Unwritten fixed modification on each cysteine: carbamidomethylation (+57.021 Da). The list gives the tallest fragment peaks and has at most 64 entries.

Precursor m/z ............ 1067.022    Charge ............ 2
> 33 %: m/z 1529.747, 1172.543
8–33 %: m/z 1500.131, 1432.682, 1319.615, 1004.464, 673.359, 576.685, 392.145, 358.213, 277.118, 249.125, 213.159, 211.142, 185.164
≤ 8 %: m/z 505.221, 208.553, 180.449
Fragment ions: 185.164 = a2, 211.142 = int. PL, 213.159 = b2, 277.118 = int. FE, 358.213 = int. PLF, 392.145 = int. FED, 673.359 = y5, 1004.464 = y8, 1172.543 = y10, 1319.615 = y11, 1432.682 = y12, 1529.747 = y13
What it could be:
1. VLFEDPLFPATDDSLYYK (90%)
Monoisotopic mass: 2132.0354 Da; Bonds covered: 7 of 17; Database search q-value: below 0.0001; Protein match: Calpain-5 (CAPN5, O15484); Species: Homo sapiens; Residues the ladder does not order: V1-L2, F3-D5, P9-A10, T11-D13, S14-K18

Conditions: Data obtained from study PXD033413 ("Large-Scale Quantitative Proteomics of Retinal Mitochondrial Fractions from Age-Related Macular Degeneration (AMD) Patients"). Taxon: Homo sapiens. RPE pellets freeze/thawed, differential centrifugation to organelle-enriched fraction; surfactant cocktail extraction, precipitation, on-pellet tryptic digestion; nano-LC (65 cm C18, 180 min) Orbitrap Fusion Lumos DDA, HCD, 240k MS1 (IonStar label-free). Experimental condition: material: retinal pigment epithelium, organelle-enriched fraction; clinical group: no AMD (Minnesota Grading System stage 1). Proteins were digested with trypsin. Acquired on Orbitrap Fusion Lumos.